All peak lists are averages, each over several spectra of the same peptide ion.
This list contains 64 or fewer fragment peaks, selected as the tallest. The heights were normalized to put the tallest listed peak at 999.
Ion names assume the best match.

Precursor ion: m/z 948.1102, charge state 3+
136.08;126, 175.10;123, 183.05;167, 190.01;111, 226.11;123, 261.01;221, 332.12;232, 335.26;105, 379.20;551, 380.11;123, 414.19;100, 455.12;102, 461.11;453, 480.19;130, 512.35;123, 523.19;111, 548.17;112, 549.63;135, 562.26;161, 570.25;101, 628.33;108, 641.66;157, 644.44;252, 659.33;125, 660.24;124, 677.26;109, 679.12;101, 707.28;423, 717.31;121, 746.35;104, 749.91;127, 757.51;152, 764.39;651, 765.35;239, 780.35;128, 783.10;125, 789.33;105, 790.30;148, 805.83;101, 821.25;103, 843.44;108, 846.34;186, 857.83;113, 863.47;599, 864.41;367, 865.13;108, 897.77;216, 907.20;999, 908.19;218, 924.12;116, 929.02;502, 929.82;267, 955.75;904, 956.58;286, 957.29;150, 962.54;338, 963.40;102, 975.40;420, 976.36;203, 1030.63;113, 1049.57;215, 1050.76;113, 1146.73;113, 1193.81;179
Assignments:
y1 or y3++ 175.10
y5 523.19
y7 707.28
y8-H2O 746.35
y8 764.39
y8 isotope 765.35
y9 863.47
y9 isotope 864.41
y20++ 907.20
y21++ 955.75
y10 962.54
y10 isotope 963.40
b10 1030.63
y11 1049.57
y11 isotope 1050.76
Interpretation: SAMETDINAPPPAPAGEGSSVVGPSSSSSR
Confidence: probable, 90%
Matched intensity: 39%
Backbone bonds with an ion: 8 of 29

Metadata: The sample was prepared from Zea mays. Precursor fragmentation: HCD. Fragment tolerance: 0.5 m/z.